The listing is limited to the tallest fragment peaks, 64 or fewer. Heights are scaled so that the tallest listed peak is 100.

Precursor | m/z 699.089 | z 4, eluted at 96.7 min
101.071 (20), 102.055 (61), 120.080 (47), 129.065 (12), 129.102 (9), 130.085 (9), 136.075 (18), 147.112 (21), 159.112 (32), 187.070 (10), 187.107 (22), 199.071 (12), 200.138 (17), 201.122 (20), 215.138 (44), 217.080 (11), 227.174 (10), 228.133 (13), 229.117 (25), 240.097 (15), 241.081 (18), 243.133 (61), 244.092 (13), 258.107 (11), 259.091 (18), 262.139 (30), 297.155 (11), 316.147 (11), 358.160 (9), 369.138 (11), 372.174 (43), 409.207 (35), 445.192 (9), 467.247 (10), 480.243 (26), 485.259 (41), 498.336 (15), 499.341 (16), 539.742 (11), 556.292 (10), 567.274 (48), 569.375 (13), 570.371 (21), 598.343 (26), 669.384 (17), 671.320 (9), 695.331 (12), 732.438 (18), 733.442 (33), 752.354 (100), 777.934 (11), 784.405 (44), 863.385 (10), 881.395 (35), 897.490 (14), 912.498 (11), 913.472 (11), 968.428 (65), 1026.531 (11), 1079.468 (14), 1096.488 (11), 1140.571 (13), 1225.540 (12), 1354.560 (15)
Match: LEELLADLENLSVEEQSEGQSAFDK - very high
Formula: C119H189N29O48
Theoretical neutral mass: 2792.3240 Da
Bond coverage: 20 of 24
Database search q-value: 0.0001
Measured neutral mass: 2792.327 Da
Residues the ladder does not order: L1-E2, L11-V13
Assignments:
- 101.071: imm. Q
- 102.055: imm. E
- 120.080: imm. F
- 129.102: y(1)-H2O
- 130.085: y(1)-NH3
- 147.112: y(1)
- 159.112: internal SV-CO
- 187.070: internal AD
- 187.107: internal SV
- 199.071: internal SE-H2O
- 200.138: internal NL-CO
- 201.122: internal LS
- 215.138: a(2)
- 217.080: internal SE
- 227.174: internal LL
- 228.133: internal NL
- 229.117: internal DL
- 240.097: internal EQ-H2O
- 241.081: internal EE-H2O
- 243.133: b(2)
- 244.092: internal EN
- 258.107: internal EQ
- 259.091: internal EE
- 262.139: y(2)
- 316.147: internal SVE
- 358.160: internal DLE
- 372.174: b(3)
- 409.207: y(3)
- 445.192: internal SVEE
- 467.247: b(4)-H2O
- 480.243: y(4)
- 485.259: b(4)
- 539.742: y(10)-H2O 2+
- 567.274: y(5)
- 598.343: b(5)
- 669.384: b(6)
- 695.331: y(6)
- 752.354: y(7)
- 784.405: b(7)
- 863.385: y(8)-H2O
- 881.395: y(8)
- 897.490: b(8)
- 968.428: y(9)
- 1026.531: b(9)
- 1079.468: y(10)-NH3
- 1096.488: y(10)
- 1140.571: b(10)
- 1354.560: y(12)

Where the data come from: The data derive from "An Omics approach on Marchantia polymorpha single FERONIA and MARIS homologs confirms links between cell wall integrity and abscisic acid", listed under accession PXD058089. The sample originates from Marchantia polymorpha. The sample: run type: fraction series; material: thallus with rhizoids; pooled conditions: Tak-1, Tak-2, Mpfer-1, Mpmri-1; extract: strong cation exchange fractionation; fraction: SCX fraction 6. Digested with trypsin. The instrument was Q Exactive Plus, and the fragmentation method was HCD.